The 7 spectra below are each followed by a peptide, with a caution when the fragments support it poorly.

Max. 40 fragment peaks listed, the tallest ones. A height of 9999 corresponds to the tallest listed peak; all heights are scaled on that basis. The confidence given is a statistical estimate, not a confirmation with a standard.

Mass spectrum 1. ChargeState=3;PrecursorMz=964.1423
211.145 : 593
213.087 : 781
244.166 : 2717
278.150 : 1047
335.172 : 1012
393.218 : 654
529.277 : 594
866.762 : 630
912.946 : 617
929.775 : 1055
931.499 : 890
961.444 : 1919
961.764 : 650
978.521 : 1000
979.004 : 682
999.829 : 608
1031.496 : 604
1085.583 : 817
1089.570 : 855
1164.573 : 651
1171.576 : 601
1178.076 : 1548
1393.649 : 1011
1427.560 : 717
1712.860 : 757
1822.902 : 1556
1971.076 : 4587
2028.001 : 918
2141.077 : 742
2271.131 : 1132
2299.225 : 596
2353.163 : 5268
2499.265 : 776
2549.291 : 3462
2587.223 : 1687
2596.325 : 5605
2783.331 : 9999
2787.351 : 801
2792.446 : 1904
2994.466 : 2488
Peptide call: T(+79.97)LPDLSEVGPFHGQPLGPGLRPGEDPK - uncertain
Explained peaks: y2 (244.166) | y19^2 (978.521) | y22 (2271.131) | y24 (2499.265) | y25 (2596.325) | b22-H2O^2 (1164.573) | b25-H3PO4 (2549.291)

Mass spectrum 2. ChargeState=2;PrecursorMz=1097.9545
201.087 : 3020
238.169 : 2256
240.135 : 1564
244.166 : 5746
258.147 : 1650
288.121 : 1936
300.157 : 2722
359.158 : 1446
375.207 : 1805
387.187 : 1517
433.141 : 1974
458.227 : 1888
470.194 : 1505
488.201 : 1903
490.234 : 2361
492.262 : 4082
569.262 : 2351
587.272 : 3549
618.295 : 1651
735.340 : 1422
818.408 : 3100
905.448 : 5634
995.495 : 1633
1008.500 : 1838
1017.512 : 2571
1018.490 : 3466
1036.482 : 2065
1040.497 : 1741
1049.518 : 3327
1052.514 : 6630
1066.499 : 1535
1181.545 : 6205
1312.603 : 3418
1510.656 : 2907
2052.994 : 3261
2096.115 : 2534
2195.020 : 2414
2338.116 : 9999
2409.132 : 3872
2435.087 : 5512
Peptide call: SVASNQS(+79.97)EMEFSSLQDMPK - probable
Calculated monoisotopic mass: 2193.8960 Da
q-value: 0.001
Explained peaks: y2 (244.166) | y3 (375.207) | y4 (490.234) | y5 (618.295) | y7 (818.408) | y8 (905.448) | y9 (1052.514) | y10 (1181.545) | y11 (1312.603) | b3 (258.147) | b6 (587.272) | y13-H3PO4 (1510.656) | b3-H2O (240.135) | b6-H2O (569.262)

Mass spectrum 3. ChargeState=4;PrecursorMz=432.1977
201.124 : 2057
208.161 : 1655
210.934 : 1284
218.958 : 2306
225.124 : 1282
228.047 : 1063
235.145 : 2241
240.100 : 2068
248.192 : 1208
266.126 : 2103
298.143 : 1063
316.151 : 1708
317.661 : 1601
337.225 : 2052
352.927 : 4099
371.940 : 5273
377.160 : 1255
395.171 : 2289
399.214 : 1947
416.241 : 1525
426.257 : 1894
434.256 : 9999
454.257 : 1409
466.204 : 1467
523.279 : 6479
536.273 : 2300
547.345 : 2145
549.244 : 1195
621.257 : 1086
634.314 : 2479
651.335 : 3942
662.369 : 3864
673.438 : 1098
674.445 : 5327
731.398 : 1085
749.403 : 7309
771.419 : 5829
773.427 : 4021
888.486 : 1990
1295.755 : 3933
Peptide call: HQEATETS(+79.97)LLHSHR - favoured / HQEATET(+79.97)SLLHSHR - outside chance / HQEAT(+79.97)ETSLLHSHR - outside chance
The peaks do not settle the modification site.
Explained peaks (first sequence): y3 (399.214) | y4 (536.273) | b2 (266.126) | b3 (395.171) | b4 (466.204) | y7-H3PO4^2 (416.241) | b3-H2O (377.160) | b5-H2O (549.244)

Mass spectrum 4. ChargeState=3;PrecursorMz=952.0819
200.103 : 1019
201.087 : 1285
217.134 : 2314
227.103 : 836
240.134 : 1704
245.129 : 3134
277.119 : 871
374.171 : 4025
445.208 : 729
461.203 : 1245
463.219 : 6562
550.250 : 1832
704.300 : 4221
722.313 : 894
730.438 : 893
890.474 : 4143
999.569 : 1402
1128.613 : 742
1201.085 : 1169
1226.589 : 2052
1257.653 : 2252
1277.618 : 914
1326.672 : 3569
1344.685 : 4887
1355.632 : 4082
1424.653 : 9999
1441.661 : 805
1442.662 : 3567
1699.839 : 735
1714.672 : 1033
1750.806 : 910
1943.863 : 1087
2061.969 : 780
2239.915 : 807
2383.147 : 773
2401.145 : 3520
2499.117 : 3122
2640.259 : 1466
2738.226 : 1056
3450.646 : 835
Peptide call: EKPELSEPSHLNGPS(+79.97)S(+79.97)DPEAAFLSR - outside chance / EKPELSEPS(+79.97)HLNGPS(+79.97)SDPEAAFLSR - outside chance / EKPELSEPS(+79.97)HLNGPSS(+79.97)DPEAAFLSR - outside chance / EKPELS(+79.97)EPS(+79.97)HLNGPSSDPEAAFLSR - outside chance
The peaks do not settle the modification site.
Explained peaks (first sequence): y8 (890.474) | y2-NH3 (245.129) | y18-H3PO4 (1943.863) | y20-H2O (2239.915) | y23-H3PO4 (2499.117) | b2-H2O (240.134)

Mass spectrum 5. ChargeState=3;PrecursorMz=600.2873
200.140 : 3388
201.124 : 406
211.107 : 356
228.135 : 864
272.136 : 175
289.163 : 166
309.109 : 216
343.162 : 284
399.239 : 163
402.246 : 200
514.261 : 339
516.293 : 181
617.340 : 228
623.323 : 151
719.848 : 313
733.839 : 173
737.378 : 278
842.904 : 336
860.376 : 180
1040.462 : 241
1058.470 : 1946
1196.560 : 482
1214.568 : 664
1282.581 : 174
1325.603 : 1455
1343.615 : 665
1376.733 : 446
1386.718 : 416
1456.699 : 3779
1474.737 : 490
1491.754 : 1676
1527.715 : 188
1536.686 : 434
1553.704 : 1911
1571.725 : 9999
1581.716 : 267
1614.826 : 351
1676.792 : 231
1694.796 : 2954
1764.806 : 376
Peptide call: NLDIERPTY(+79.97)TNLNR - favoured / NLDIERPT(+79.97)YTNLNR - outside chance
The peaks do not settle the modification site.
Explained peaks (first sequence): y2 (289.163) | y3 (402.246) | y4 (516.293) | y5 (617.340) | y6 (860.376) | y8 (1058.470) | y9 (1214.568) | y10 (1343.615) | y11 (1456.699) | y12 (1571.725) | y13^2 (842.904) | b2 (228.135) | b3 (343.162) | y2-NH3 (272.136) | y8-H2O (1040.462) | y9-H2O (1196.560) | y10-H2O (1325.603) | y11-H2O^2 (719.848) | y12-H2O (1553.704) | b2-NH3 (211.107) | a2 (200.140) | int(IER) (399.239) | int(DIER) (514.261)

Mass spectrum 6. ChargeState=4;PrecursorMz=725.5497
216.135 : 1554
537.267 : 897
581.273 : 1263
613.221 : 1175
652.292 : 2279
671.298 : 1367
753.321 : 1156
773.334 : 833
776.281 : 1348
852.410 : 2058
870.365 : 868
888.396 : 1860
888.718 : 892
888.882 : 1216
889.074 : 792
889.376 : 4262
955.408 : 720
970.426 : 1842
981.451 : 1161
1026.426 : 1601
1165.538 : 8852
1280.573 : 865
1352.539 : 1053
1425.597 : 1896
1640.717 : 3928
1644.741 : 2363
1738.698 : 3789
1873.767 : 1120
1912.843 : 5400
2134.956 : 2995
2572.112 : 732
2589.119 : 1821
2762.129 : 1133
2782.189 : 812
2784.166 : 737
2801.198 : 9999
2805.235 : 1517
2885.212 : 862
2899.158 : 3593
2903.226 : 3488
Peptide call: HGSSEDYLHMVHRLSS(+79.97)DDGDSSTMR - uncertain / HGSSEDYLHMVHRLS(+79.97)SDDGDSSTMR - uncertain
The peaks do not settle the modification site.
Explained peaks (first sequence): y5 (581.273) | y7 (753.321) | y16 (1873.767) | y24 (2762.129) | b6 (613.221) | b7 (776.281) | b8 (889.376) | b9 (1026.426) | y14-H3PO4^2 (773.334) | y16-H3PO4^2 (888.396) | y17-H3PO4 (1912.843)

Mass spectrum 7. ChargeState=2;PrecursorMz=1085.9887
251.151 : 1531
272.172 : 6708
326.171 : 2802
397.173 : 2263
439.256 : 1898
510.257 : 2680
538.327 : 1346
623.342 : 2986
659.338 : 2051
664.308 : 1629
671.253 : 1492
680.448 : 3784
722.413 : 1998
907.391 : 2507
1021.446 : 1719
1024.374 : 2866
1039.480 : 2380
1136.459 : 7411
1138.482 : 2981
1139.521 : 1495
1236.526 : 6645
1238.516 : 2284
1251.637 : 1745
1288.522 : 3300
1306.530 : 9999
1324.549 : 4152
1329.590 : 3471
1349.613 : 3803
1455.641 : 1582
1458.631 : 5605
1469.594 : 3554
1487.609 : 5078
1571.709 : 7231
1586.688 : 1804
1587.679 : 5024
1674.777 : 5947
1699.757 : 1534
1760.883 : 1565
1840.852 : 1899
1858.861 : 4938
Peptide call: LTPSPDIIVLS(+79.97)DNEASS(+79.97)PR - favoured / LTPSPDIIVLS(+79.97)DNEAS(+79.97)SPR - outside chance / LTPSPDIIVLSDNEAS(+79.97)S(+79.97)PR - outside chance
The peaks do not settle the modification site.
Explained peaks (first sequence): y2 (272.172) | y9-H3PO4 (1024.374) | y11-H3PO4 (1236.526) | y12-H3PO4 (1349.613) | y15-H3PO4 (1674.777) | y17-H3PO4 (1858.861) | int(PDI) (326.171) | int(PSPD) (397.173) | int(PDII) (439.256) | int(PSPDI) (510.257) | int(PDIIV) (538.327) | int(PSPDII) (623.342)

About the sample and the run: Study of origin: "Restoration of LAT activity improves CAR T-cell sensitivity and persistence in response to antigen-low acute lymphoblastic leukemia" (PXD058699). Sample organism: Homo sapiens. Digestion protease: trypsin. Measurements were performed with Q Exactive HF-X as the instrument. Processing: isotope clusters collapsed and converted to charge 1; other peaks left as measured.